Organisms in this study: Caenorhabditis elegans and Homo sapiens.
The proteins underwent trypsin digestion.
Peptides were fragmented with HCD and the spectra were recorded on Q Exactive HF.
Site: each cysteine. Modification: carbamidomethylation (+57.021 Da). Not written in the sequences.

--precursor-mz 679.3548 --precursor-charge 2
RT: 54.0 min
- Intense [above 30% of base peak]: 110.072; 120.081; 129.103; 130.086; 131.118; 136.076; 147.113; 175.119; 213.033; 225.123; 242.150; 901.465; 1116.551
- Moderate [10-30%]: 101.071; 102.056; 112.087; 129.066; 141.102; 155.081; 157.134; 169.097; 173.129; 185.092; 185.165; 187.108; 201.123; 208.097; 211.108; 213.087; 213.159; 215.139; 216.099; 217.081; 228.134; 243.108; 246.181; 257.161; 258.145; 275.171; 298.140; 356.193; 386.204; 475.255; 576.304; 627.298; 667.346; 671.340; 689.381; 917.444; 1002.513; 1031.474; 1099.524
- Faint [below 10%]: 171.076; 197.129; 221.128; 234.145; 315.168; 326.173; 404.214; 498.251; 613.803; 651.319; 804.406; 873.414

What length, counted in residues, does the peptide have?
Length: 12 residues.

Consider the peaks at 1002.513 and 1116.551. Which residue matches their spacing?
They sit 114.038 apart, and that matches asparagine (N) (residue mass 114.043).

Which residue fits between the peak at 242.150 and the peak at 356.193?
Observed 114.043, residue mass 114.043, matched to asparagine (N).

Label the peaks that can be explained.
101.071: imm(Q), 102.056: imm(E), 129.103: y1-H2O, 130.086: y1-NH3, 147.113: y1, 185.092: internal-PD-CO, 197.129: internal-LT-H2O, 213.087: internal-PD, 215.139: internal-LT, 216.099: internal-NT, 225.123: b2-NH3, 242.150: b2, 243.108: internal-QN, 257.161: y2-H2O, 258.145: y2-NH3, 275.171: y2, 326.173: internal-PDL, 356.193: b3, 386.204: y3-H2O, 404.214: y3, 475.255: y4, 576.304: y5, 613.803: y11-H2O²⁺, 627.298: internal-PDLTAE, 651.319: b6-H2O, 689.381: y6, 804.406: y7, 901.465: y8, 1002.513: y9, 1099.524: y10-NH3, 1116.551: y10

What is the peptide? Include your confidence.
LQNTPDLTAEQK (prob. 99%)

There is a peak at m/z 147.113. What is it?
m/z 147.113 = y1; the last residue (K), charge 1+.

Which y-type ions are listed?
y1, y2, y3, y4, y5, y6, y7, y8, y9 and y10.